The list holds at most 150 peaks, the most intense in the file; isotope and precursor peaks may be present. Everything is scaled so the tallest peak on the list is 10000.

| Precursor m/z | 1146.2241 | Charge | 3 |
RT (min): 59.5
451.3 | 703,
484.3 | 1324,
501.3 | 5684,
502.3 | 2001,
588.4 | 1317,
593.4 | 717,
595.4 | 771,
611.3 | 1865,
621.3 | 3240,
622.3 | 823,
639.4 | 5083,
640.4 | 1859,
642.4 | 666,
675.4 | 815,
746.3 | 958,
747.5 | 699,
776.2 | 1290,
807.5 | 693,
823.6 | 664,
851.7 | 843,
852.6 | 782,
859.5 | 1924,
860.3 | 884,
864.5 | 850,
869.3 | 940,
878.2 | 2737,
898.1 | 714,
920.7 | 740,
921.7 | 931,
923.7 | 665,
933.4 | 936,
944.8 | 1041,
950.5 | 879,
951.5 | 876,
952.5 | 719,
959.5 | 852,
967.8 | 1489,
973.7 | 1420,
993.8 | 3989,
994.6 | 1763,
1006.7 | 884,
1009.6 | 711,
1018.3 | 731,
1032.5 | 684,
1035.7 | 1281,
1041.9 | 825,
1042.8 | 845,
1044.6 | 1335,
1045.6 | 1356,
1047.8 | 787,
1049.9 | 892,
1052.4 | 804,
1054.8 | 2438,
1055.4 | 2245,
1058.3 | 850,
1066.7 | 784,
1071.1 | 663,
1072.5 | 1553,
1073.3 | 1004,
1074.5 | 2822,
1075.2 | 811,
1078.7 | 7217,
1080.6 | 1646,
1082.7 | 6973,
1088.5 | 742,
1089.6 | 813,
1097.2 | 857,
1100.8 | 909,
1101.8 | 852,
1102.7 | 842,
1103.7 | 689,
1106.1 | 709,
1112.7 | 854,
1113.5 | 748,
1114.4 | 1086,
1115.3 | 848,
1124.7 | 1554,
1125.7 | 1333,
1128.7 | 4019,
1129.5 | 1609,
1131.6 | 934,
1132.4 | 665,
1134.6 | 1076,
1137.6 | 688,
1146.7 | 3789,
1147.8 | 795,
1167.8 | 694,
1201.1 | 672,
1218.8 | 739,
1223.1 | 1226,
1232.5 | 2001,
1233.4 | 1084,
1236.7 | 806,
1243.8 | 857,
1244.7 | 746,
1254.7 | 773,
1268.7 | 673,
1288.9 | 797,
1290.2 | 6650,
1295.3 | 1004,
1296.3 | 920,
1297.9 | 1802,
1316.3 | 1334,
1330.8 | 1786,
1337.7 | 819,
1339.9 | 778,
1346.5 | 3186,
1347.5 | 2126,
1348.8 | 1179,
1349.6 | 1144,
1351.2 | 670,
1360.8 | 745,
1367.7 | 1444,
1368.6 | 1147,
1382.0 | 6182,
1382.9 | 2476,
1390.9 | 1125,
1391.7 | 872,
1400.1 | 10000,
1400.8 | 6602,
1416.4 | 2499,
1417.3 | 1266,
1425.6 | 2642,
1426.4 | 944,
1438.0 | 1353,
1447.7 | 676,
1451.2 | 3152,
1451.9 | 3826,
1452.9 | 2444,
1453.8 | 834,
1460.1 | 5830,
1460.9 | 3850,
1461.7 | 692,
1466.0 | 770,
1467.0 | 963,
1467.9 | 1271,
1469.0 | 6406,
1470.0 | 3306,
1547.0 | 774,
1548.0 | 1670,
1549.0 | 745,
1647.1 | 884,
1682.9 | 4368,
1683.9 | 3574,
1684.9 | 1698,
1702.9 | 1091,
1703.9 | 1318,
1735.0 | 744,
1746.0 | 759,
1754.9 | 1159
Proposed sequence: TDLATHPAGSGPYVVTDFRPGHSVDLASSPQAW
Posterior probability: 99%
Mods: none | Elemental formula: C153H226N42O49 | Monoisotopic mass: 3435.6484 Da | Precursor mass error: +0.6 ppm | Intensity explained: 37% | Backbone bonds with an ion: 17 of 32 | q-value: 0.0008 | Residues whose order the peaks leave open: T1-H6, G11-Y13, T16-D17, F18-R19, P20-V24, P30-A32
Peak labels: 1400.1 -> y27^2, 1078.7 -> b32^3, 1469.0 -> b29^2, 1382.0 -> b27^2, 501.3 -> y4, 639.4 -> b6, 1682.9 -> b17, 993.8 -> b19^2, 1451.9 -> y14, 1683.9 -> b17 13C, 621.3 -> b6-H2O, 1346.5 -> b26^2, 878.2 -> y16^2, 1425.6 -> b28^2, 1452.9 -> y14 13C, 1232.5 -> b24^2, 859.5 -> y8, 640.4 -> b6 13C, 1367.7 -> b14, 484.3 -> b5-H2O or y4-NH3, 588.4 -> y5, 1035.7 -> y19^2, 1754.9 -> y16, 1368.6 -> b14 13C, 1467.0 -> b15, 746.3 -> y7, 860.3 -> y8 13C, 1243.8 -> y23^2, 864.5 -> b9, 622.3 -> b6-H2O 13C, 675.4 -> y6, 807.5 -> b8, 1268.7 -> b13, 1351.2 -> y26^2

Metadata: The sample is from Cutibacterium granulosum DSM 20700. The sample was digested using trypsin. Instrument = Orbitrap Fusion Lumos; fragmentation = CID. Expect fragment mass errors of up to 0.5 m/z.